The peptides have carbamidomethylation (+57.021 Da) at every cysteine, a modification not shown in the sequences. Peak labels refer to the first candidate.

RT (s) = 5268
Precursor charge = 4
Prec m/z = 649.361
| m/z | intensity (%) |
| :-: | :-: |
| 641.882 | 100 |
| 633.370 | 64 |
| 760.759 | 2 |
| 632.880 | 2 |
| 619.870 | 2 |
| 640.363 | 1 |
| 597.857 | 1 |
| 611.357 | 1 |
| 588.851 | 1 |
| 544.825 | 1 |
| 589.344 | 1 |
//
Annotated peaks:
y22^3+: 760.759
Call: SNLPAYRTGVAPVLRGVEIGLAHGF
ID confidence: 60%

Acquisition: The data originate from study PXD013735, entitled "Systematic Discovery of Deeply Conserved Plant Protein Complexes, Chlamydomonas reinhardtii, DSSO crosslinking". The sample under study is from Chlamydomonas reinhardtii. Experimental condition: run type: fraction series; strain: UTEX 90; material: whole-cell native extract; treatment: DSSO crosslinking (0.5 mM, 1 hour); extract: size exclusion chromatography fraction of native extract; fraction: SEC fraction 14. For digestion, chymotrypsin was used. Acquisition details: instrument Orbitrap Fusion Lumos, fragmentation CID.